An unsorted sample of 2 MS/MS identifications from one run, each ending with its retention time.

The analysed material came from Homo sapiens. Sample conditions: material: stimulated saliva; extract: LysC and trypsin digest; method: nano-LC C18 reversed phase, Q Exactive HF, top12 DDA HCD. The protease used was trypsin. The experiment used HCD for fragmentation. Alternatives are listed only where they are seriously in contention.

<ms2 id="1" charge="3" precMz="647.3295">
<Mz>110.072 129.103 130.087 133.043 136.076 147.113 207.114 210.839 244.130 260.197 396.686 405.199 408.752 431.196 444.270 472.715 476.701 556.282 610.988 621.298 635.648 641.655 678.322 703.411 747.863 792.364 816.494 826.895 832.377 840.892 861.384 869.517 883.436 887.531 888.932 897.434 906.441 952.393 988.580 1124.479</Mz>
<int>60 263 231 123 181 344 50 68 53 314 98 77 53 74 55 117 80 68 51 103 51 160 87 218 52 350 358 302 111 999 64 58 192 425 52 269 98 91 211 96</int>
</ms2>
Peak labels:
- y1, 147.11
- y2, 260.20
- y6, 703.41
- y7, 816.49
- y7(2+), 408.75
- y8, 887.53
- y8(2+), 444.27
- y9, 988.58
- b5, 621.30
- b6, 678.32
- b7, 792.36
- b7(2+), 396.69
- b8, 952.39
- b8(2+), 476.70
- b10, 1124.48
- b13(2+), 747.86
- b15(2+), 840.89
- b16(2+), 897.43
- y1-H2O, 129.10
- y1-NH3, 130.09
- y8-H2O, 869.52
- b15-NH3(2+), 832.38
- a2, 207.11
- precursor-NH3(3+), 641.66
- Imm-C(cam), 133.04
- Imm-Y, 136.08
Top hit: YARTEGNC[Carbamidomethyl]TALTRGELK
Certainty: confident
RT (min): 51.3

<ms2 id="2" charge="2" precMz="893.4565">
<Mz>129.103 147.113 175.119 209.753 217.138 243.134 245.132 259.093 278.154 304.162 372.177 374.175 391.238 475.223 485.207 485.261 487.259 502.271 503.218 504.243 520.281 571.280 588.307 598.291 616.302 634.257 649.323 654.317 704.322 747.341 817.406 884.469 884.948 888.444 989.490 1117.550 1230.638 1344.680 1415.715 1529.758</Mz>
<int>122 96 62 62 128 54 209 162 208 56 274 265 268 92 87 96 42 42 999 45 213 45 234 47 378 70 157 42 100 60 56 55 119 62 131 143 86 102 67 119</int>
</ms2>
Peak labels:
- y1, 175.12
- y2, 304.16
- y4, 504.24
- y6, 704.32
- y7, 817.41
- y8, 888.44
- y9, 989.49
- y10, 1117.55
- y11, 1230.64
- y12, 1344.68
- y13, 1415.72
- y14, 1529.76
- b9(2+), 485.26
- precursor-NH3(2+), 884.95
Top hit: KQNANLQTAIAEAEQ[Deamidated]R
Certainty: probable
RT (min): 86.8